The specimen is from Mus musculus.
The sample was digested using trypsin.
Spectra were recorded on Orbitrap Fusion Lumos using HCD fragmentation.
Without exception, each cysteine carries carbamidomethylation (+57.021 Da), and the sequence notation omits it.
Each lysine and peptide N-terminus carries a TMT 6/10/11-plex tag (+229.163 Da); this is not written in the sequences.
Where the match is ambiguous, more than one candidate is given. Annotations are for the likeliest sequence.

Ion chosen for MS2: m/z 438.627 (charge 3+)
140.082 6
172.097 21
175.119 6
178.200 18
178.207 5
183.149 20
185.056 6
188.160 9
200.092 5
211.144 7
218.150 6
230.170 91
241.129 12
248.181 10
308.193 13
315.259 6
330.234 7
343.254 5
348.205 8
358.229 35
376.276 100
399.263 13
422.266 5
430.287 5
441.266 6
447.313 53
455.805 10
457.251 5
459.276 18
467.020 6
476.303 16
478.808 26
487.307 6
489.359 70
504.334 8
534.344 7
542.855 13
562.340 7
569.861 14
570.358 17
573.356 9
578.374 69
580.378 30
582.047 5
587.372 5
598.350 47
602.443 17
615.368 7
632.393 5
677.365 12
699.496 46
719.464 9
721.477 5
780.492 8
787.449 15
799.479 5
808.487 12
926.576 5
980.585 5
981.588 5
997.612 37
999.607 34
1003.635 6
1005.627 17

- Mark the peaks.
  230.170 [whole tag], 308.193 [b3 2+], 330.234 [a1], 348.205 [b4-NH3 2+], 358.229 [b1], 376.276 [y1], 441.266 [b2-H2O], 459.276 [b2], 489.359 [y2], 598.350 [b3-NH3], 602.443 [y3], 699.496 [y4], 808.487 [b5-NH3]

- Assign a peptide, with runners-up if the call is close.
  QTRPILK - 0.99

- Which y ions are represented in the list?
  y1, y2, y3 and y4.